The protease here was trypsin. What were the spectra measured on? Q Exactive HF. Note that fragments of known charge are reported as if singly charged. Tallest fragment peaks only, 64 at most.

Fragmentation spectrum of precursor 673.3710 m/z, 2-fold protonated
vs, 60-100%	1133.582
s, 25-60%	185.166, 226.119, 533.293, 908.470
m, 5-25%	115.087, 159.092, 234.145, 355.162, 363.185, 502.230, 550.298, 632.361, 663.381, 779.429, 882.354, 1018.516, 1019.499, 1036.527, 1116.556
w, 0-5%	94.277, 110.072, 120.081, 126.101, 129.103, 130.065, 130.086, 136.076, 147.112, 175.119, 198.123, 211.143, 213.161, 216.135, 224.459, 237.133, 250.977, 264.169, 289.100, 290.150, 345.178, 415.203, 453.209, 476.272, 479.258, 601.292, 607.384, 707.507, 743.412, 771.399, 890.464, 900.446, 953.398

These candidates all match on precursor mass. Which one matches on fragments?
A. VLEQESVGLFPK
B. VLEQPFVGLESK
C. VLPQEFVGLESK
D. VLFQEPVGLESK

C, namely VLPQEFVGLESK.

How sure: 99%
Matched peaks: 147.11 y1 +K, 234.15 y2 +S, 363.19 y3 +E, 476.27 y4 +L, 533.29 y5 +G, 632.36 y6 +V, 779.43 y7 +F, 908.47 y8 +E, 1036.53 y9 +Q, 1133.58 y10 +P, 213.16 b2 +VL, 129.10 y1-H2O, 130.09 y1-NH3, 216.14 y2-H2O, 345.18 y3-H2O, 890.46 y8-H2O, 1018.52 y9-H2O, 1019.50 y9-NH3, 1116.56 y10-NH3, 185.17 a2, 198.12 int. PQ-CO, 211.14 int. LP, 226.12 int. PQ, 355.16 int. PQE, 502.23 int. PQEF, 120.08 imm. F